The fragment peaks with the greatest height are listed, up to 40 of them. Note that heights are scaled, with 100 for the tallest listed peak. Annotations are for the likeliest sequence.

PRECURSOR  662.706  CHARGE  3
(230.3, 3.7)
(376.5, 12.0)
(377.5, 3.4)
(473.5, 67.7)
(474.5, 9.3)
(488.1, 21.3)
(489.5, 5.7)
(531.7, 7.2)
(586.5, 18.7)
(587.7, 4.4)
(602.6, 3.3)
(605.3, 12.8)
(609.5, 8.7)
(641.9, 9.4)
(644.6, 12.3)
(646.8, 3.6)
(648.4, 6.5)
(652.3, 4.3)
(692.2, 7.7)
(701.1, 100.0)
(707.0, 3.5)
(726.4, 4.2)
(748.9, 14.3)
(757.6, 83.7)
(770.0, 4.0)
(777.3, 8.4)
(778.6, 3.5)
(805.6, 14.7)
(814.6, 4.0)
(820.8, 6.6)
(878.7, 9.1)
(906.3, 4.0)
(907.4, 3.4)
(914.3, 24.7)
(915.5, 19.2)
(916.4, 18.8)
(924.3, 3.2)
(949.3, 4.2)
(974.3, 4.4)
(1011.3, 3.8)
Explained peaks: 376.5 [y1], 473.5 [y2], 586.5 [y3], 488.1 [b3], 644.6 [b11++], 701.1 [b12++], 757.6 [b13++], 377.5 [y1 isotope], 474.5 [y2 isotope]
Ranked matches:
1. [TMT6plex]-NSGSGNADLQNLLPK[TMT6plex], 90%
Mods: a TMT 6/10/11-plex tag on the N-terminus and a TMT 6/10/11-plex tag on K15 | Elemental formula: C79[13C]8H146N22[15N]2O28 | Calculated monoisotopic mass: 1985.0947 Da | Bonds covered: 5 of 14 | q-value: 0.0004 | Measured neutral mass: 1985.096 Da

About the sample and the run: Source species: Homo sapiens. Conditions of this sample: run type: fraction series; material: hiPSC-derived pancreatic endocrine cells and adult pancreatic islets (mixed in TMT pool); extract: basic pH reversed-phase peptide fraction. Proteins were digested with trypsin. Measured on Orbitrap Fusion (CID). Fragment m/z values are accurate only to about 0.5.